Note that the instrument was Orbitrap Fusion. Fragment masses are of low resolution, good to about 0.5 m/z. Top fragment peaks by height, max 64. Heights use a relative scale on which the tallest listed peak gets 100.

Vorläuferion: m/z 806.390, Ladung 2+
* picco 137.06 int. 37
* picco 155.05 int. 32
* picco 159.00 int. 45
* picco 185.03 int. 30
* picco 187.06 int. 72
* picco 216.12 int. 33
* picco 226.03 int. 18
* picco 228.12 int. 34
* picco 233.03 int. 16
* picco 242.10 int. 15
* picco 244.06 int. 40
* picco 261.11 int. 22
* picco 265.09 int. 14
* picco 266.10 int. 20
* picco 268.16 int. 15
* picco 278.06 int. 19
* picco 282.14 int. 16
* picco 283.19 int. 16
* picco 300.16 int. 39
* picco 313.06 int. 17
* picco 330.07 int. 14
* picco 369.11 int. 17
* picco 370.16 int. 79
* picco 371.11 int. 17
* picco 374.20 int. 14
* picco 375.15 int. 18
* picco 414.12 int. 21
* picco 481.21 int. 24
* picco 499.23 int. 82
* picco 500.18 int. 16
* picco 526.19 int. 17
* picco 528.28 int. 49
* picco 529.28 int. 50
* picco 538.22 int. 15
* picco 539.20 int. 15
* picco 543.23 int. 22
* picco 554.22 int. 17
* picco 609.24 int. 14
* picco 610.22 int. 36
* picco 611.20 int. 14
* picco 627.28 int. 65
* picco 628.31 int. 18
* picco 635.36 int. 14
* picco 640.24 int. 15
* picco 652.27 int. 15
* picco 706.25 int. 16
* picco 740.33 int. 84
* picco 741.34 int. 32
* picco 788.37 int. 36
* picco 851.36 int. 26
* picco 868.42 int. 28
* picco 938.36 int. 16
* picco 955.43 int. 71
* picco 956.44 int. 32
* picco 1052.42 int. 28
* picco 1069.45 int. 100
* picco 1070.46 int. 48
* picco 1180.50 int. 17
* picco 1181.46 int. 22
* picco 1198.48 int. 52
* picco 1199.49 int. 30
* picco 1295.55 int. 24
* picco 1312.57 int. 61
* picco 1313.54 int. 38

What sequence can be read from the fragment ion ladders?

The precursor has m/z 806.390 and charge 2+, which gives a neutral mass of 1610.765 Da.

y series, C-terminal residue first, counted from water plus a proton (19.018):
y ion 155.05: +136.03 = residues not identified by this step
y ion 283.19: +128.14 = K/Q
y ion 370.16: +86.97 = S
y ion 499.23: +129.07 = E
y ion 627.28: +128.05 = K/Q
y ion 740.33: +113.05 = L/I
y ion 868.42: +128.09 = K/Q
y ion 955.43: +87.01 = S
y ion 1069.45: +114.02 = N
y ion 1198.48: +129.03 = E
y ion 1312.57: +114.09 = N
Gap between the last y ion and the whole peptide (MH+): 299.20 = a gap that could be L/I + W

b series, read from the N-terminus, beginning at a proton (1.007):
b ion 187.06: +186.05 = a gap that could be W, or A + D, or E + G, or S + V
b ion 300.16: +113.10 = L/I
b ion 414.12: +113.96 = N
b ion 543.23: +129.11 = E

Partial sequence: [186.05 Da]LNENS(K/Q)L(K/Q)ES(K/Q)[136.03 Da]. L = Leu or Ile.

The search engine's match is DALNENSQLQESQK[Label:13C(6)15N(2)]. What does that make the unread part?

186.05 Da is DA, whose residues add up to 186.064.
136.03 Da is K[Label:13C(6)15N(2)], whose residues add up to 136.109.
The peptide's calculated mass is 1610.763 Da.

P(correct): 99%
Ions assigned: y(1)-H2O (137.06) | y(1) (155.05) | a(2) (159.00) | b(2) (187.06) | y(2)-H2O (265.09) | y(2)-NH3 (266.10) | b(3)-H2O (282.14) | y(2) (283.19) | b(3) (300.16) | y(3) (370.16) | y(3) isotope (371.11) | b(4) (414.12) | y(4)-H2O (481.21) | y(4) (499.23) | y(4) isotope (500.18) | b(5)-NH3 (526.19) | b(5) (543.23) | y(5)-H2O (609.24) | y(5)-NH3 (610.22) | y(5)-NH3 isotope (611.20) | y(5) (627.28) | y(5) isotope (628.31) | b(6)-NH3 (640.24) | y(6) (740.33) | y(6) isotope (741.34) | y(7)-NH3 (851.36) | y(7) (868.42) | y(8) (955.43) | y(8) isotope (956.44) | y(9)-NH3 (1052.42) | y(9) (1069.45) | y(9) isotope (1070.46) | y(10)-H2O (1180.50) | y(10)-NH3 (1181.46) | y(10) (1198.48) | y(10) isotope (1199.49) | y(11)-NH3 (1295.55) | y(11) (1312.57) | y(11) isotope (1313.54)